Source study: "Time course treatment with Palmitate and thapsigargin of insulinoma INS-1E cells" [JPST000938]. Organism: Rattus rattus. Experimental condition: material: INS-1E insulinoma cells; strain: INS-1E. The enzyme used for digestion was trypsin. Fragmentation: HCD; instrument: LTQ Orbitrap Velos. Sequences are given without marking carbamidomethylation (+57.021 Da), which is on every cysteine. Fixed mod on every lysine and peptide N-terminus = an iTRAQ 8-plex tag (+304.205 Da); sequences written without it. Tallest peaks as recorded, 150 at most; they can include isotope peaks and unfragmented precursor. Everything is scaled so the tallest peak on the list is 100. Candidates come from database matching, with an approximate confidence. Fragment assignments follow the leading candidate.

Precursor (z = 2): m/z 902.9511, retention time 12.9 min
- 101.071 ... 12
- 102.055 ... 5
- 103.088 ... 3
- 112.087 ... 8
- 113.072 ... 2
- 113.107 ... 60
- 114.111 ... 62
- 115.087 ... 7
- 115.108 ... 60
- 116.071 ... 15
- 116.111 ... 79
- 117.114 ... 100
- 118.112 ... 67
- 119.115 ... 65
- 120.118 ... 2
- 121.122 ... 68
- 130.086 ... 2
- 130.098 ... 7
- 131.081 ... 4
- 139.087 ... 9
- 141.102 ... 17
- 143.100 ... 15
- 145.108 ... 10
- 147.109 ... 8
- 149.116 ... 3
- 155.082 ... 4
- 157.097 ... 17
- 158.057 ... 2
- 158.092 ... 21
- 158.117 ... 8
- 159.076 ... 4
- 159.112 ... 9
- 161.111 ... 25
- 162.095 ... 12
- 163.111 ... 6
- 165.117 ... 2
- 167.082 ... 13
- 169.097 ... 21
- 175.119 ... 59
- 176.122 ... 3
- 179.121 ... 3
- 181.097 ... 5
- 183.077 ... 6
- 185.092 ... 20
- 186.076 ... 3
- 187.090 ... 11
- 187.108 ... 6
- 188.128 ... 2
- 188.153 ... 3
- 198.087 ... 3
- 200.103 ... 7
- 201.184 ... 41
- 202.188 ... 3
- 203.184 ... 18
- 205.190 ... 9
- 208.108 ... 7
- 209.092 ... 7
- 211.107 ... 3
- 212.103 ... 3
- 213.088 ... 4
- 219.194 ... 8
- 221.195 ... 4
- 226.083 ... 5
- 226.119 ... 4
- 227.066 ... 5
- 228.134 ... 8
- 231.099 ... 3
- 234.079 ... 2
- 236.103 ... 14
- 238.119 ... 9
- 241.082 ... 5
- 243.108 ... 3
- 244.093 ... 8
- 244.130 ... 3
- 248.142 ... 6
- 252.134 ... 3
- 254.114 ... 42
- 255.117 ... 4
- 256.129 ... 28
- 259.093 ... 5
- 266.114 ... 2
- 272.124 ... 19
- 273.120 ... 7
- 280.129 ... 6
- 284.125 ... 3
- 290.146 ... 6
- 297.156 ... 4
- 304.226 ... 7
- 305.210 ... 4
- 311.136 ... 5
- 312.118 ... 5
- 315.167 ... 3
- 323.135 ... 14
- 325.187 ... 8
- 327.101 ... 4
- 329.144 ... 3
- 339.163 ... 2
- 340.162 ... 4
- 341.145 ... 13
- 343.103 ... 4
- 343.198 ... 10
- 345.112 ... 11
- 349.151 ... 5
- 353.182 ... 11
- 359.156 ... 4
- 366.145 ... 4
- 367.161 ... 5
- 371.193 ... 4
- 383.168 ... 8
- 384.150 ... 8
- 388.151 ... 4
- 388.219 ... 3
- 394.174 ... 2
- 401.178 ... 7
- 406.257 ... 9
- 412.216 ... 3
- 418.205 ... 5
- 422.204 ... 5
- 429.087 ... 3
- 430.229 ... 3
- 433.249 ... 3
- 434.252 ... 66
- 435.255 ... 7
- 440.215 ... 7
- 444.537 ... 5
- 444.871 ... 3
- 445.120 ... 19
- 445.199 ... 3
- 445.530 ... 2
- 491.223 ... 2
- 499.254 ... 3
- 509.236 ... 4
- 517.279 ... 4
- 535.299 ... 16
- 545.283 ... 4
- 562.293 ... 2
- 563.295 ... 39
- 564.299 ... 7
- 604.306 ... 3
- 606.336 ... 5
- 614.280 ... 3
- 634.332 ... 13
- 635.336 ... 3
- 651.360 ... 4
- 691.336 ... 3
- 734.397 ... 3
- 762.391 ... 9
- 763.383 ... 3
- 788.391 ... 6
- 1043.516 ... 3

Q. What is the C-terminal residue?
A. It is arginine (R).

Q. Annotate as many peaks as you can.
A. 175.119 y1, 290.146 y2, 418.205 y3, 517.279 y4, 604.306 y5, 691.336 y6, 788.391 y7, 1043.516 y10, 434.252 b1, 563.295 b2, 634.332 b3, 762.391 b4, 158.092 y1-17, 273.120 y2-17, 401.178 y3-17, 499.254 y4-18, 545.283 b2-18, 406.257 a1, 535.299 a2, 606.336 a3, 734.397 a4, 238.119 internal PAS-18, 254.114 internal SPS-18, 256.129 internal PAS, 272.124 internal SPS, 297.156 internal AQP, 311.136 internal EAQ-18, 315.167 internal SVQ, 329.144 internal EAQ, 353.182 internal PASP, 359.156 internal SPSS, 371.193 internal PSSV, 440.215 internal PASPS, 614.280 internal PSSVQD, 101.071 immonium Q, 102.055 immonium E, 112.087 immonium R-17, 305.210 cleaved tag, 113.107 reporter ion, 114.111 reporter ion, 115.108 reporter ion, 116.111 reporter ion, 117.114 reporter ion, 118.112 reporter ion, 119.115 reporter ion, 120.118 reporter ion, 121.122 reporter ion, 176.122 y1 13C, 255.117 internal SPS-18 13C, 435.255 b1 13C, 564.299 b2 13C, 635.336 b3 13C, 763.383 b4 13C

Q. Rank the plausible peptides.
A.
* EEAQPASPSSVQDR - 99%

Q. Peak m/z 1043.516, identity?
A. The ion at m/z 1043.516 is y10, corresponding to the last 10 residues (PASPSSVQDR), charge 1+.

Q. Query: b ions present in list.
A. b1, b2, b3 and b4.

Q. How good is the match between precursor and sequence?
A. Calculation gives m/z 902.9526, hence an error of -1.6 ppm.

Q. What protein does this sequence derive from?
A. MIA SH3 domain ER export factor 3 (Mia3, A0ABK0LMS4, Rattus norvegicus), residues 1947 to 1960.